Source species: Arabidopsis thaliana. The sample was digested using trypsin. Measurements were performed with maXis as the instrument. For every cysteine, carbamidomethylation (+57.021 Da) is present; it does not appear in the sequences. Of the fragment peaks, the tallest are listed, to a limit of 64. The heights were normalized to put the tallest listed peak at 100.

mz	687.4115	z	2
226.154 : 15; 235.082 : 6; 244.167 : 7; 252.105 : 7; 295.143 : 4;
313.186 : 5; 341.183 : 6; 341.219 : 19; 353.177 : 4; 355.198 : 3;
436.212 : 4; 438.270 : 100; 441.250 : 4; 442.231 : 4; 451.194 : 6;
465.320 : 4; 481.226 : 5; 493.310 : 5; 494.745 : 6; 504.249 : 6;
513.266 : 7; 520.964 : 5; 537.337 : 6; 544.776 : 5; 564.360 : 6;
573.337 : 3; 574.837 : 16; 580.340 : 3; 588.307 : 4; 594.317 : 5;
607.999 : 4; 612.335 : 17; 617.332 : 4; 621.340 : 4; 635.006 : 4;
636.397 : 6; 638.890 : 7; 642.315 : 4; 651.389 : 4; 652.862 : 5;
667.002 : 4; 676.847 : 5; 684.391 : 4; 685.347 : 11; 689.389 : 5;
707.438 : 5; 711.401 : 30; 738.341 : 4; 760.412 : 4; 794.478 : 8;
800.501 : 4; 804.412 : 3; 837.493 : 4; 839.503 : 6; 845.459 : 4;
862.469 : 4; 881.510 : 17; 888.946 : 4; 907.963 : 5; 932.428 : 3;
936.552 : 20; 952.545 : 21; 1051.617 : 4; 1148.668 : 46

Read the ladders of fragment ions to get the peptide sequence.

For the precursor at m/z 687.4115 in charge state 2+, the neutral mass is 1372.808 Da.

In the y series, reading runs from the C-terminus and begins at water plus a proton (19.018):
y2 244.167: +225.149 = perhaps K + P (order unknown)
y3 341.219: +97.052 = P
y4 438.270: +97.051 = P
y5 537.337: +99.067 = V
y6 636.397: +99.060 = V
y7 707.438: +71.041 = A
y8 794.478: +87.040 = S
y9 881.510: +87.032 = S
y10 952.545: +71.035 = A
y11 1051.617: +99.072 = V
y12 1148.668: +97.051 = P
MH+ - last y ion: 225.15 = perhaps K + P (order unknown)

b ladder, read from the N-terminal end, beginning with a proton (1.007):
b2 226.154: +225.147 = perhaps K + P (order unknown)
b? 493.310: +267.156 = an unassigned stretch
b? 580.340: +87.030 = S
b? 837.493: +257.153 = perhaps E + K, or R + T (order unknown)
b? 936.552: +99.059 = V

These steps get as far as (225.147 Da)PVASSAVVPP(225.149 Da), leaving the gaps open.

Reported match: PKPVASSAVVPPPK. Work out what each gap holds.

PK accounts for the 225.147 gap (calc. 225.148).
PK accounts for the 225.149 gap (calc. 225.148).
Peptide mass: 1372.808 Da (calculated).

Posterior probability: 99%
Labelled peaks:
226.154 b2
244.167 y2
341.219 y3
355.198 internal PVAS
438.270 y4
441.250 y9²⁺
442.231 internal PVASS
465.320 a5
493.310 b5
513.266 internal PVASSA
537.337 y5
574.837 y12²⁺
580.340 b6
636.397 y6
638.890 y13²⁺
707.438 y7
794.478 y8
837.493 b9
881.510 y9
936.552 b10
952.545 y10
1051.617 y11
1148.668 y12